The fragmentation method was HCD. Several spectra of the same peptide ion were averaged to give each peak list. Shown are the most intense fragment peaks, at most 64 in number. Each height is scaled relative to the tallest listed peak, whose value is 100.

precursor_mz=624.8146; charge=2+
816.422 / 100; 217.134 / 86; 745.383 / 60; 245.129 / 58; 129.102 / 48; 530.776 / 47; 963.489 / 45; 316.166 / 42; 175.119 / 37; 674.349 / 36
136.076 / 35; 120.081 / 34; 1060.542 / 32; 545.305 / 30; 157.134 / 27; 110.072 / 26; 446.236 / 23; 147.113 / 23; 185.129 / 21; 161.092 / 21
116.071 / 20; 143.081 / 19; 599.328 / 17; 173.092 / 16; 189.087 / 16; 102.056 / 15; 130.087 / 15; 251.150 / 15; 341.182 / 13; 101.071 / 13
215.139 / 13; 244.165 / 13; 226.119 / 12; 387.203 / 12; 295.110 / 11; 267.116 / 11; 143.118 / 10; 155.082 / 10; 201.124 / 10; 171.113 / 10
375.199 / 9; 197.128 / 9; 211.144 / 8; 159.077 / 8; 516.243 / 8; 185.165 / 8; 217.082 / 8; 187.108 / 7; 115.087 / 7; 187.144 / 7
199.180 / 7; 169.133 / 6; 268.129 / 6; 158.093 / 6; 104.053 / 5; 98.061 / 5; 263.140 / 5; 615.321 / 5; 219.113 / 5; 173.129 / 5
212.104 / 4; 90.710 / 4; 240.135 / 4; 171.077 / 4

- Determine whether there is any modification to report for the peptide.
  Yes. Present: deamidation on Q7.

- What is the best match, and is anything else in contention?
  STPFAAQ(deam)VAAER
ID confidence: almost certain

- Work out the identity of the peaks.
  175.119  y1+
375.199  y3+
446.236  y4+
545.305  y5+
674.349  y6+
745.383  y7+
816.422  y8+
963.489  y9+
1060.542  y10+
530.776  y10++
189.087  b2+
158.093  y1-NH3+
171.077  b2-H2O+
268.129  b3-H2O+
161.092  a2+
115.087  int. AA-CO
143.081  int. AA
143.118  int. VA-CO
171.113  int. VA
217.134  int. PF-CO
219.113  int. FA
245.129  int. PF
316.166  int. PFA
387.203  int. PFAA
516.243  int. PFAAQ(deam)
615.321  int. PFAAQ(deam)V
102.056  immonium E
120.081  immonium F

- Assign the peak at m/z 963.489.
  Peak at m/z 963.489, assigned y9+: the last 9 residues (FAAQVAAER), charge 1+.

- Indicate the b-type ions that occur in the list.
  b2.

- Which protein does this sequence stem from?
  Small ribosomal subunit protein uS11 (rpsK, P0A7R9), residues 58 to 69.

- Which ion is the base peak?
  The annotation at m/z 816.422 is y8+, which stands for the last 8 residues (AAQVAAER), charge 1+.